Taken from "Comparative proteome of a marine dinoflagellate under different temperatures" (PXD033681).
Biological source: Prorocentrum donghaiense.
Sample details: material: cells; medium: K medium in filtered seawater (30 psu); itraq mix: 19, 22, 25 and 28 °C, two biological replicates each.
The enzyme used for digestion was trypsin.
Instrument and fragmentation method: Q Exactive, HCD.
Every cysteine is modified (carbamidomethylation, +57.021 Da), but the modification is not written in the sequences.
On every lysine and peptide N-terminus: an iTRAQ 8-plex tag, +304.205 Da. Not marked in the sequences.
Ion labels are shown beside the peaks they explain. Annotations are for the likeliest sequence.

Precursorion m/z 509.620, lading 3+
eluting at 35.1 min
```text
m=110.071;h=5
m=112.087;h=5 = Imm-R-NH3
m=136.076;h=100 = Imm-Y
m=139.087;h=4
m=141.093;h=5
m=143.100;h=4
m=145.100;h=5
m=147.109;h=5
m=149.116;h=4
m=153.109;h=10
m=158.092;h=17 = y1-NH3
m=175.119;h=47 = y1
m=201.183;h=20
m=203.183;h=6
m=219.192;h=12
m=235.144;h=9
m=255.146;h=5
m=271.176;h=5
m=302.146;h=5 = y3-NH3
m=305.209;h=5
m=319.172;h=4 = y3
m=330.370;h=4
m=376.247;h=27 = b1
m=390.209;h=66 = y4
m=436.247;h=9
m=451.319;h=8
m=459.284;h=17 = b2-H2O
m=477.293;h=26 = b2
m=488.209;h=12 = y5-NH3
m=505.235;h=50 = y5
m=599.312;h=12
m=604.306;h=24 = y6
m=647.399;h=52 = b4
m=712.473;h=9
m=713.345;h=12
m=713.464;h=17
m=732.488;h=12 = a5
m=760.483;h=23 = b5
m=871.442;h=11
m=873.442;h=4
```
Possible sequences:
#1 ATLGLYVN[Deamidated]AGSR (firm, 99%)
Elemental formula: C60[13C]7H111N18[15N]O21
Theoretical neutral mass: 1525.8407 Da
From protein: Mitochondrial-processing peptidase subunit alpha (PCOR1329_LOCUS22030, A0ABN9RM74)
Protein positions: 22-33
Residues the ladder does not order: L3-G4, G10-S11